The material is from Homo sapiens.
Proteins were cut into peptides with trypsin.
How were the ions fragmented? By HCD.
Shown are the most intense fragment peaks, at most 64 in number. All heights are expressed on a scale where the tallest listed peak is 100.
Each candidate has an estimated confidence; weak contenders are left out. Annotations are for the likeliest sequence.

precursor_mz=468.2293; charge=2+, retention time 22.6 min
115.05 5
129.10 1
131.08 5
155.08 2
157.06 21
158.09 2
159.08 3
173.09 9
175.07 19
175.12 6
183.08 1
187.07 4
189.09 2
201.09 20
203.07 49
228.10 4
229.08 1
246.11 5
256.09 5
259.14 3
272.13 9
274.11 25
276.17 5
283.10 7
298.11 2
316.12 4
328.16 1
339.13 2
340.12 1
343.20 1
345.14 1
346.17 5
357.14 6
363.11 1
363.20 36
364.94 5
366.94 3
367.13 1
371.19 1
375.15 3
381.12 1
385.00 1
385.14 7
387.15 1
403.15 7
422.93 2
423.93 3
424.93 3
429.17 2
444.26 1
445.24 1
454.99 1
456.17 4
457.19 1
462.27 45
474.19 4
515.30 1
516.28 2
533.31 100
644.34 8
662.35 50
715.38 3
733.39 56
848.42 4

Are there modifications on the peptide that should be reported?
Negative.

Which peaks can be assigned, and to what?
- 175.12: y1 +R
- 276.17: y2 +T
- 363.20: y3 +S
- 462.27: y4 +V
- 533.31: y5 +A
- 662.35: y6 +E
- 733.39: y7 +A
- 848.42: y8 +D
- 203.07: b2 +SD
- 274.11: b3 +A
- 403.15: b4 +E
- 474.19: b5 +A
- 158.09: y1-NH3
- 259.14: y2-NH3
- 346.17: y3-NH3
- 444.26: y4-H2O
- 445.24: y4-NH3
- 515.30: y5-H2O
- 516.28: y5-NH3
- 644.34: y6-H2O
- 715.38: y7-H2O
- 256.09: b3-H2O
- 385.14: b4-H2O
- 456.17: b5-H2O
- 175.07: a2
- 246.11: a3
- 375.15: a4
- 159.08: int(DA-CO)
- 173.09: int(AE-CO)
- 183.08: int(AE-H2O)
- 187.07: int(DA)
- 189.09: int(ST)
- 201.09: int(AE)
- 272.13: int(AEA)
- 298.11: int(DAE-H2O)
- 316.12: int(DAE)
- 371.19: int(AEAV)
- 387.15: int(DAEA)

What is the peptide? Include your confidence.
SDAEAVSTR, confident

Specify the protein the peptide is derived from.
Transcription initiation factor TFIID subunit 7-like (TAF7L, Q5H9L4), residues 271 to 279.

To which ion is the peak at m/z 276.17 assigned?
The ion observed at m/z 276.17 is y2. It represents the last 2 residues (TR), charge 1+.